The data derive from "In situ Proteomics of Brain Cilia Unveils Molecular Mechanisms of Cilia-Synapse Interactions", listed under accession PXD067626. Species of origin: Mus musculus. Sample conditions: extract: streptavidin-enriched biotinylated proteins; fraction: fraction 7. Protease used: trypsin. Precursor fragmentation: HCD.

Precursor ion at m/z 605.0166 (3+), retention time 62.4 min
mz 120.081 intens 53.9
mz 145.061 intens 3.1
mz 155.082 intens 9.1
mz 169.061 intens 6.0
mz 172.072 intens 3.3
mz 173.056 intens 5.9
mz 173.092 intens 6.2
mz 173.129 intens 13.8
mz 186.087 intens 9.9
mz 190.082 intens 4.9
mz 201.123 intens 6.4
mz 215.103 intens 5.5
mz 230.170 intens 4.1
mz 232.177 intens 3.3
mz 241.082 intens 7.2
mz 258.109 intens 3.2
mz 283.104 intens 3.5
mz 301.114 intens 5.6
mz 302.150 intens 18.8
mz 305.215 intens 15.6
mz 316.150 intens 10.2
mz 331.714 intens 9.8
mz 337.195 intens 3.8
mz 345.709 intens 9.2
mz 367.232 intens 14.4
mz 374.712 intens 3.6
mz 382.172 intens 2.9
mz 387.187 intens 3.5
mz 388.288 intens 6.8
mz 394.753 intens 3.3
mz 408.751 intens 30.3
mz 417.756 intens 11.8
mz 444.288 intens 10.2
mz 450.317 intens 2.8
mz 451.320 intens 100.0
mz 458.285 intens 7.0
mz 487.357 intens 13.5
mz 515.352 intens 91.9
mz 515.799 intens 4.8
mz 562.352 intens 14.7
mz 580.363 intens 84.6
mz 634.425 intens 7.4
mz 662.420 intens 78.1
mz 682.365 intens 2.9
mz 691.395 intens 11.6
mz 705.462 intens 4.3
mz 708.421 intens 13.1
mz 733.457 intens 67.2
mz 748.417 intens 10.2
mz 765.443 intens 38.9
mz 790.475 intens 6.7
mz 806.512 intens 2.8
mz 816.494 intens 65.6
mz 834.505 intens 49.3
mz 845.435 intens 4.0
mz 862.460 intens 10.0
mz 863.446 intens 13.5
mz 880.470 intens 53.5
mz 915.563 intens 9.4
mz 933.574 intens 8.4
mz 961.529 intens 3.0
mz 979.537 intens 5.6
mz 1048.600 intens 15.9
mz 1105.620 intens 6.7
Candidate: [TMTpro]-PIFATVDGQEK[TMTpro] (very strong, 99%)
PTMs: a TMTpro tag on the N-terminus and a TMTpro tag on K11
Chemical formula: C70[13C]14H135N15[15N]4O24
Monoisotopic mass: 1812.0278 Da
Share of listed intensity explained: 85%
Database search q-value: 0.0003
Source protein: Mitochondrial-processing peptidase subunit alpha (Pmpca, Q9DC61)
Protein's organism: Mus musculus
Observed mass: 1812.028 Da
Peak labels:
mz 120.081 intens 53.9 imm(F)
mz 145.061 intens 3.1 int DG-CO
mz 155.082 intens 9.1 int AT-H2O
mz 169.061 intens 6.0 n/a
mz 172.072 intens 3.3 n/a
mz 173.056 intens 5.9 int DG
mz 173.092 intens 6.2 int AT
mz 173.129 intens 13.8 int TV-CO
mz 186.087 intens 9.9 int GQ
mz 190.082 intens 4.9 n/a
mz 201.123 intens 6.4 int TV
mz 215.103 intens 5.5 int VD
mz 230.170 intens 4.1 n/a
mz 232.177 intens 3.3 n/a
mz 241.082 intens 7.2 n/a
mz 258.109 intens 3.2 int QE
mz 283.104 intens 3.5 n/a
mz 301.114 intens 5.6 int DGQ
mz 302.150 intens 18.8 n/a
mz 305.215 intens 15.6 tag ion
mz 316.150 intens 10.2 int TVD
mz 331.714 intens 9.8 n/a
mz 337.195 intens 3.8 n/a
mz 345.709 intens 9.2 y3-H2O^2
mz 367.232 intens 14.4 n/a
mz 374.712 intens 3.6 y4-NH3^2
mz 382.172 intens 2.9 n/a
mz 387.187 intens 3.5 int ATVD
mz 388.288 intens 6.8 n/a
mz 394.753 intens 3.3 n/a
mz 408.751 intens 30.3 n/a
mz 417.756 intens 11.8 n/a
mz 444.288 intens 10.2 n/a
mz 450.317 intens 2.8 n/a
mz 451.320 intens 100.0 y1
mz 458.285 intens 7.0 n/a
mz 487.357 intens 13.5 a2
mz 515.352 intens 91.9 b2
mz 515.799 intens 4.8 n/a
mz 562.352 intens 14.7 y2-H2O
mz 580.363 intens 84.6 y2
mz 634.425 intens 7.4 a3
mz 662.420 intens 78.1 b3
mz 682.365 intens 2.9 n/a
mz 691.395 intens 11.6 y3-NH3
mz 705.462 intens 4.3 a4
mz 708.421 intens 13.1 y3
mz 733.457 intens 67.2 b4
mz 748.417 intens 10.2 y4-NH3
mz 765.443 intens 38.9 y4
mz 790.475 intens 6.7 n/a
mz 806.512 intens 2.8 a5
mz 816.494 intens 65.6 b5-H2O
mz 834.505 intens 49.3 b5
mz 845.435 intens 4.0 n/a
mz 862.460 intens 10.0 y5-H2O
mz 863.446 intens 13.5 y5-NH3
mz 880.470 intens 53.5 y5
mz 915.563 intens 9.4 b6-H2O
mz 933.574 intens 8.4 b6
mz 961.529 intens 3.0 y6-H2O
mz 979.537 intens 5.6 y6
mz 1048.600 intens 15.9 b7
mz 1105.620 intens 6.7 b8